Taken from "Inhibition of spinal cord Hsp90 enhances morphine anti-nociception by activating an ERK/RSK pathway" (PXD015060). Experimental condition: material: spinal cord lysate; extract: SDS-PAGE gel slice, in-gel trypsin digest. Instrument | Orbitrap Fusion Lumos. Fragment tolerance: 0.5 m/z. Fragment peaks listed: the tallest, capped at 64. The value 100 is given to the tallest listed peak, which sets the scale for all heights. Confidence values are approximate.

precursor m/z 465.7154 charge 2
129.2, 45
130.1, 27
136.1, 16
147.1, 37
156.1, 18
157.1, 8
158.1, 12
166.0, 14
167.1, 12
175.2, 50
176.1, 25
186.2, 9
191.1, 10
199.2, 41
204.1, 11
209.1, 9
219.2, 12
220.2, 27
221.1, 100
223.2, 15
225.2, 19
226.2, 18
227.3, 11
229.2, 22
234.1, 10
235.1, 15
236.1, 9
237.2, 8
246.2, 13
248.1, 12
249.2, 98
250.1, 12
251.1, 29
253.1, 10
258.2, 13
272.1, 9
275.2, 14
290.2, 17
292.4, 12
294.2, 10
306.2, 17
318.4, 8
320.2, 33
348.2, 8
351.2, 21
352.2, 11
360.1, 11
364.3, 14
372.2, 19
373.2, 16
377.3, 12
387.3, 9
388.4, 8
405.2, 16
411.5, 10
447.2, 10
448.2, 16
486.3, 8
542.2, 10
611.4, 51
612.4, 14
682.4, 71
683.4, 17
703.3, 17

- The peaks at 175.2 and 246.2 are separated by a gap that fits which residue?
  Observed 71.0, residue mass 71.0, matched to alanine (A).

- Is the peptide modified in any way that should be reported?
  Yes. To report: ammonia loss on the N-terminus.

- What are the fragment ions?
  y1-NH3 at 158.1, y1 at 175.2, a2 at 221.1, y2-NH3 at 229.2, y2 at 246.2, b2 at 249.2, y5^2 at 306.2, b3 at 320.2, y3 at 377.3, y4-NH3 at 447.2, y5 at 611.4, y5 M+1 at 612.4, y6 at 682.4, y6 M+1 at 683.4

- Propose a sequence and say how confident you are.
  [Ammonia-loss]-QHAFSMAR (prob. 99%)

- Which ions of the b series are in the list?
  b2 and b3.

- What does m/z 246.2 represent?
  The peak at m/z 246.2 belongs to y2, i.e. the last 2 residues (AR), charge 1+.

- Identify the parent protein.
  Synapsin-1 (Syn1, O88935), residues 187 to 194.

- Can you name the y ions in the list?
  y1, y2, y3, y5 and y6.